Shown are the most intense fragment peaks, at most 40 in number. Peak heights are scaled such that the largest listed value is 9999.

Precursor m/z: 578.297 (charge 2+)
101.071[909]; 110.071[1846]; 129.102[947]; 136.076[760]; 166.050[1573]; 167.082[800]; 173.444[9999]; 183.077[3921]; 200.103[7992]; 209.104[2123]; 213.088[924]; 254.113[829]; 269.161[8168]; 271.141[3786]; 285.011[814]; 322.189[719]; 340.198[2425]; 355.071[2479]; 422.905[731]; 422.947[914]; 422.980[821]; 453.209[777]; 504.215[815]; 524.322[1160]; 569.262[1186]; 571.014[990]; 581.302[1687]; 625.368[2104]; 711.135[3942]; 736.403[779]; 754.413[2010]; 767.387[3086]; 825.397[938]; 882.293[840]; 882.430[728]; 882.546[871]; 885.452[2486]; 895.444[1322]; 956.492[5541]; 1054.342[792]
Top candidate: AQAMETALAHL [very strong, 99%]
Modified residues: none
Molecular formula: C49H82N14O16S
Backbone bonds with an ion: 7 of 10
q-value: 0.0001
Measured neutral mass: 1154.579 Da
Fragment matches: imm. Q = 101.07; imm. H = 110.07; b2-NH3 = 183.08; b2 = 200.10; internal-AH = 209.10; b3-NH3 = 254.11; y2 = 269.16; b3 = 271.14; y3-H2O = 322.19; y3 = 340.20; y5 = 524.32; y6 = 625.37; y7-H2O = 736.40; y7 = 754.41; y8 = 885.45; y9 = 956.49

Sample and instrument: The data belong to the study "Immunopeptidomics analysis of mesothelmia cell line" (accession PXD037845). The sample comes from Homo sapiens. Digestion: none; peptides measured without protease treatment. The experiment used Orbitrap Fusion as its mass spectrometer.